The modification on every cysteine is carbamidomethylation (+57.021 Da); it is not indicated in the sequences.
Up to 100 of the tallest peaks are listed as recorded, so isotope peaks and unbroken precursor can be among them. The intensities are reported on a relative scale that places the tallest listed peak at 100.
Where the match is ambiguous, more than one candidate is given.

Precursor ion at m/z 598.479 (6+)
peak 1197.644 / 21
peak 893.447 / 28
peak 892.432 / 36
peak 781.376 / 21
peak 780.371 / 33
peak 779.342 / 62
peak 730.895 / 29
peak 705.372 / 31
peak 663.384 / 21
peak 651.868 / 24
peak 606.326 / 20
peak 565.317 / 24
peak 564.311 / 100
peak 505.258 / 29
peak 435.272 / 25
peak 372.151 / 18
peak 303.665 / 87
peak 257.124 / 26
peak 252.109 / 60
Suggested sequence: NHTATHLLHAALHNVIGNHATQAGSLNEVEFLR
Estimated confidence: 60%
Assigned peaks: b2 252.109, QAG internal 257.124, y3 435.272, y4 564.311, y4 iso1 565.317, y5 663.384, y16^2+ 893.447

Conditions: Taxon: Streptococcus mutans serotype C. Conditions of this sample: material: cytoplasmic membrane; medium: Terleckyj defined medium; genotype: wild type. Proteins were proteolysed with trypsin. MS used: Q Exactive HF.